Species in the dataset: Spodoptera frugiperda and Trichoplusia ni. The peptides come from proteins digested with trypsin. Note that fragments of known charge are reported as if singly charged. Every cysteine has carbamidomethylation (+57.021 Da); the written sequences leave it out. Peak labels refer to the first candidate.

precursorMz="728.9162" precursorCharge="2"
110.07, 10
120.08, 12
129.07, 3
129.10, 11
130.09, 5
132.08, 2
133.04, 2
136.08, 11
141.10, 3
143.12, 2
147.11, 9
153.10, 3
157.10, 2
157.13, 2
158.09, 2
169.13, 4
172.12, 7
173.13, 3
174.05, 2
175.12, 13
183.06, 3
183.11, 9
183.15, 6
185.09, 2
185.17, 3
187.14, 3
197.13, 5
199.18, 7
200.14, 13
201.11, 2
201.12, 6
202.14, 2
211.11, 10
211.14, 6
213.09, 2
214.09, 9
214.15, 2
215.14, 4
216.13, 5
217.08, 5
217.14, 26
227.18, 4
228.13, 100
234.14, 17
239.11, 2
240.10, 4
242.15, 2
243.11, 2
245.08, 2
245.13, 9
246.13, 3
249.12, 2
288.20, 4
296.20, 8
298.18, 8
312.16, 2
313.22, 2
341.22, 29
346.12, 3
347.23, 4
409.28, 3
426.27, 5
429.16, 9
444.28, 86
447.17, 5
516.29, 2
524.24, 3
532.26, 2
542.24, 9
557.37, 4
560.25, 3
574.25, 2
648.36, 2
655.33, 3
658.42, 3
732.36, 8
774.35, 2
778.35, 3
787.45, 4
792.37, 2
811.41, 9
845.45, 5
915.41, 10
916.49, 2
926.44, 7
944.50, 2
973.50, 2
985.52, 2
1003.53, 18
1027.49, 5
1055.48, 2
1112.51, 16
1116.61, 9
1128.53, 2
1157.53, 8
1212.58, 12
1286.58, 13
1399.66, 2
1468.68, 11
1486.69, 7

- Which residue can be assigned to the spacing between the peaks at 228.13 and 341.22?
  The two peaks differ by 113.09; this matches leucine or isoleucine (L/I), residue mass 113.08.

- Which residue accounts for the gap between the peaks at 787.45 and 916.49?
  The gap amounts to 129.04; the matching residue is glutamate (E) at residue mass 129.04.

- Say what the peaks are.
  - b2, 228.13
- y4, 444.28
- b3, 341.22
- y9, 1003.53
- y2, 234.14
- a2, 200.14
- y1-H2O, 129.10
- b2-NH3, 211.11
- y10, 1116.61
- int(IS-H2O), 183.11
- y1, 147.11
- int(PLS), 298.18
- int(II-CO), 199.18
- int(IS), 201.12
- int(IP-CO), 183.15
- int(IP), 211.14
- y1-NH3, 130.09
- int(SE), 217.08
- int(TI-H2O), 197.13
- y2-H2O, 216.13
- y4-H2O, 426.27
- int(SEET), 447.17
- int(TI), 215.14
- int(II), 227.18
- y7, 787.45
- y5, 557.37
- y3, 347.23
- y6, 658.42
- int(SEE), 346.12
- int(IS-CO), 173.13
- int(TI-CO), 187.14
- y8, 916.49
- y9-H2O, 985.52
- a3, 313.22

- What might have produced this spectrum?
  * INIISEETIPLSK [0.99]

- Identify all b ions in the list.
  b2 and b3.

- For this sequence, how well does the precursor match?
  We calculate m/z 728.9165, so the error is -0.4 ppm.

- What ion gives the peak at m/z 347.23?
  m/z 347.23 corresponds to y3, i.e. the last 3 residues (LSK), charge 1+.

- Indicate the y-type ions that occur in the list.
  y1, y2, y3, y4, y5, y6, y7, y8, y9 and y10.